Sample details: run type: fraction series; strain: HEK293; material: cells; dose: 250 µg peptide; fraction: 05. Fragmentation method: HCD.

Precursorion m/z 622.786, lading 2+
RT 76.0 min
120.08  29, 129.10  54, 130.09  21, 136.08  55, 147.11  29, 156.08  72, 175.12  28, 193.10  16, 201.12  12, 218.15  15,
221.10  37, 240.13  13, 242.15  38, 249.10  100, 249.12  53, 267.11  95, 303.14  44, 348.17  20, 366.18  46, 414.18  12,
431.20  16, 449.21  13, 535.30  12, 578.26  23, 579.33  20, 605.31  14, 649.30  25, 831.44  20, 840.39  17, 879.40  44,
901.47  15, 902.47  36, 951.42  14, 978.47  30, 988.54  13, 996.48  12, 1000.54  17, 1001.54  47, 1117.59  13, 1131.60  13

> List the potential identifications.
Q(deam)HVTEAFQFH (prob. 99%)

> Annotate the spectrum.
[(120.08, "imm(F)"), (156.08, "y1+"), (201.12, "int VT"), (249.10, "b2-H2O+"), (267.11, "b2+"), (303.14, "y2+"), (348.17, "b3-H2O+"), (366.18, "b3+"), (414.18, "y3-NH3+"), (431.20, "y3+"), (578.26, "y4+"), (649.30, "y5+"), (879.40, "y7+"), (978.47, "y8+")]

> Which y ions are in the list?
y1, y2, y3, y4, y5, y7 and y8.

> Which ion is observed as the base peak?
m/z 249.10: b2-H2O+, the first 2 residues (QH), charge 1+ after loss of water.

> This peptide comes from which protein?
D-3-phosphoglycerate dehydrogenase (PHGDH, O43175), residues 523 to 532.